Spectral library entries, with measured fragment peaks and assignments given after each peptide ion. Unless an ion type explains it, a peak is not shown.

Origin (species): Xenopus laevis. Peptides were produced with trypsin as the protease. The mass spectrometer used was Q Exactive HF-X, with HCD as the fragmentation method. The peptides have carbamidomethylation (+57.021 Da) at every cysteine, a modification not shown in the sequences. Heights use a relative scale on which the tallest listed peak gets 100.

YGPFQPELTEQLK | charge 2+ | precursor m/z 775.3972
101.071	6	imm(Q)
120.081	10	imm(F)
127.087	4	internal GP-CO
129.102	51	y1-H2O
130.086	4	y1-NH3
136.076	10	imm(Y)
147.113	8	y1
155.081	8	internal GP
215.138	3	internal LT
217.134	22	internal PF-CO
221.092	3	b2
245.129	15	internal PF
260.196	4	y2
276.134	4	internal FQ
302.150	5	internal GPF
318.144	7	b3
373.187	23	internal PFQ
388.254	4	y3
430.209	10	internal GPFQ
437.218	13	a4
465.214	4	b4
472.241	3	internal LTEQ
517.298	5	y4
534.290	4	y9-H2O²⁺
565.280	4	a5
575.263	3	b5-H2O
576.245	4	b5-NH3
593.275	13	b5
618.346	9	y5
656.842	3	y11-NH3²⁺
665.354	9	y11²⁺
698.335	9	internal PELTEQ
731.430	6	y6
860.475	4	y7
957.525	100	y8
1068.563	13	y9-NH3
1085.582	7	y9
1232.653	7	y10
Confidence: confident

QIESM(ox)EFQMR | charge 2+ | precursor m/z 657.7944
101.071	20	a1
102.055	47	imm(E)
120.081	40	imm(F)
175.119	50	y1
214.155	93	a2
224.139	28	b2-H2O
225.123	42	b2-NH3
242.150	28	b2
306.160	23	y2
353.182	24	b3-H2O
354.165	14	b3-NH3
434.218	16	y3
441.197	15	b4-NH3
581.285	29	y4
648.788	43	prec-H2O²⁺
710.327	37	y5
793.364	25	y6-CH4SO
857.363	13	y6
880.398	47	y7-CH4SO
944.400	32	y7
1009.440	100	b8
1073.435	48	y8
Confidence: confident

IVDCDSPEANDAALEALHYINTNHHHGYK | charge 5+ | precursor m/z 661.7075
102.055	18	imm(E)
110.071	50	imm(H)
129.102	25	y1-H2O
136.076	16	imm(Y)
147.113	20	y1
157.134	25	internal AL-CO
159.076	18	internal DA-CO
185.128	17	internal AL
185.165	100	a2
186.087	22	internal AN
187.071	24	internal DA
199.108	38	internal PE-CO
202.082	17	internal ND-CO
213.160	53	b2
227.103	83	internal PE
230.077	48	internal ND
258.108	24	internal DAA
276.065	53	internal DC
298.140	22	y7³⁺
301.113	48	internal AND
314.171	18	internal ALE
328.186	19	b3
363.096	19	internal CDS
367.197	29	y3
391.091	40	internal DCD
478.123	35	internal DCDS
504.256	41	y4
527.210	19	internal PEAND
603.244	30	b5
641.315	31	y5
649.658	37	y16³⁺
672.265	40	b6-H2O
673.338	38	y17³⁺
690.275	60	b6
692.331	31	y11²⁺
697.017	31	y18³⁺
752.350	16	y12-NH3²⁺
760.859	65	y12²⁺
761.360	69	y12²⁺ 13C
778.373	19	y6
817.401	26	y13²⁺
844.408	21	y14-NH3²⁺
852.920	52	y14²⁺
908.436	23	y15-H2O²⁺
908.934	30	y15-NH3²⁺
916.370	39	b8
917.447	61	y15²⁺
965.474	18	y16-NH3²⁺
973.983	60	y16²⁺
1009.503	47	y17²⁺
1045.024	25	y18²⁺
1102.535	17	y19²⁺
1107.509	22	y9
1383.655	18	y11
Confidence: confident

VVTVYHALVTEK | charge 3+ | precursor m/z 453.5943
102.055	13	imm(E)
110.071	50	imm(H)
129.102	67	y1-H2O
130.086	34	y1-NH3
136.076	98	imm(Y)
147.113	63	y1
171.149	100	a2
173.128	81	internal VT-CO
183.113	7	internal VT-H2O
199.144	21	b2
201.123	29	internal VT
258.144	12	y2-H2O
273.134	9	internal YH-CO
276.155	7	y2
282.181	7	b3-H2O
301.129	18	internal YH
322.187	8	y6-NH3²⁺
377.202	19	y3
399.230	22	y7²⁺
476.270	10	y4
480.760	28	y8²⁺
485.249	9	internal YHAL
501.246	8	internal TVYH
580.817	9	y10²⁺
589.355	13	y5
660.391	33	y6
797.452	24	y7
960.515	21	y8
Confidence: confident